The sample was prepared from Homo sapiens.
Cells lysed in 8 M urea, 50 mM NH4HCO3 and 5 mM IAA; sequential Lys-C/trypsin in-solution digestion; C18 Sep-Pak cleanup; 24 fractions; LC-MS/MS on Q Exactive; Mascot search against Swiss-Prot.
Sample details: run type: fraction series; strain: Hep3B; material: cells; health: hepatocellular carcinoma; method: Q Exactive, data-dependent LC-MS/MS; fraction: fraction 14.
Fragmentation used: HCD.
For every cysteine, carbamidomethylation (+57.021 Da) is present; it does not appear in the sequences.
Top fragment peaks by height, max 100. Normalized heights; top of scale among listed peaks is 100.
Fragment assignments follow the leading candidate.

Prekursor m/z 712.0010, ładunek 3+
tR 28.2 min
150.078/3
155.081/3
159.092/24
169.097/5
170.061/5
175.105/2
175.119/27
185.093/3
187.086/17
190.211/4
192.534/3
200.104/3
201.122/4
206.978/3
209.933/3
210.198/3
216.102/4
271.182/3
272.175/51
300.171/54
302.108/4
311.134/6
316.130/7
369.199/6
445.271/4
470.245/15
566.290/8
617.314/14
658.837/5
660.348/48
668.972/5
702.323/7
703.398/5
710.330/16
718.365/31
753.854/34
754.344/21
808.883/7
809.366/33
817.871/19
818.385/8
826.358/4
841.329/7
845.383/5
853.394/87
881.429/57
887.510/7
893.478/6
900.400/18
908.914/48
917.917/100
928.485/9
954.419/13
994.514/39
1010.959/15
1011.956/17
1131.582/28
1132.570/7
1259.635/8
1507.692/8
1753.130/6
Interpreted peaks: {"y(1)": 175.119, "y(3)": 369.199, "y(4)": 470.245, "y(5)": 617.314, "y(6)": 718.365, "y(7)": 881.429, "y(8)": 994.514, "y(9)": 1131.582, "y(9)^2+": 566.290, "y(10)": 1259.635, "y(11)^2+": 710.330, "y(12)^2+": 753.854, "y(13)^2+": 817.871, "y(14)^2+": 853.394, "y(15)^2+": 917.917, "y(16)^2+": 1010.959, "b(2)": 300.171, "y(13)-18^2+": 808.883, "y(13)-17^2+": 809.366, "y(15)-18^2+": 908.914, "a(2)": 272.175, "int(AQ)": 200.104, "int(WE)": 316.130, "Imm-W": 159.092}
Call: IWEAQSCQHLYTFTGHR
Probability: 99%
Molecular formula: C95H136N28O27S
Calculated monoisotopic mass: 2132.9850 Da
Error: -1.8 ppm
Intensity explained: 72%
Protein's organism: Homo sapiens